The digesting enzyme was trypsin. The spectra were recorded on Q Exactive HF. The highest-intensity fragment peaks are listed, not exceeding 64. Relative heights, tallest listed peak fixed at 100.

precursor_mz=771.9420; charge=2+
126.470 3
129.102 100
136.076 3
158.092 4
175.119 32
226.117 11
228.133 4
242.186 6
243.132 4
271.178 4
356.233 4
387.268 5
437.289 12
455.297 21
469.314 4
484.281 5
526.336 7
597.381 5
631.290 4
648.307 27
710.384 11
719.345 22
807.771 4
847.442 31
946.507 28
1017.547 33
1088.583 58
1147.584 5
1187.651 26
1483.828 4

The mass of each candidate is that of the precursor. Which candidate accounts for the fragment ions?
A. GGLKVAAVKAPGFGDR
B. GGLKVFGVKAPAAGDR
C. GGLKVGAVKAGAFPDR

The answer is A. Matched fragment ions of the b and y series: 13 for A, 6 for B and 6 for C.

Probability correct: 99%
Marked peaks: y1-17 158.092, y1 175.119, int APG 226.117, b3 228.133, int LK 242.186, b4 356.233, b5-18 437.289, b5 455.297, b6 526.336, b7 597.381, y6-17 631.290, y6 648.307, y7 719.345, y8 847.442, y9 946.507, y10 1017.547, y11 1088.583, y12 1187.651